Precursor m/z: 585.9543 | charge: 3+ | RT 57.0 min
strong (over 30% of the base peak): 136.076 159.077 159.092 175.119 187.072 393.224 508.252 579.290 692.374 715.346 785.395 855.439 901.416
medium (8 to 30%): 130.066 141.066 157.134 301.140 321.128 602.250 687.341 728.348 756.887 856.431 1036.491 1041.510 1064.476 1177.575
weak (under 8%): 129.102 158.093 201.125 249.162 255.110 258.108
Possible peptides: {"DAGSDRIWYIADAFR": "99%"}
Modifications: none
Calculated mass: 1754.8376 Da
Precursor error: +2.0 ppm
Intensity explained: 89%
Residues whose order the peaks leave open: D1-A2, S4-R6, A13-F14
Ion assignments: y1 175.119; y3 393.224; y4 508.252; y5 579.290; y6 692.374; y7 855.439; y8 1041.510; y12++ 756.887; y13++ 785.395; b2 187.072; b6 602.250; b7 715.346; b8 901.416; b9 1064.476; b10 1177.575; y1-NH3 158.093; a2 159.077; a7 687.341; a9 1036.491; internal-ADA 258.108; imm Y 136.076; imm W 159.092

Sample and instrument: Proteolytic enzyme: trypsin. The measurements used Q Exactive HF as the mass spectrometer and HCD for fragmentation.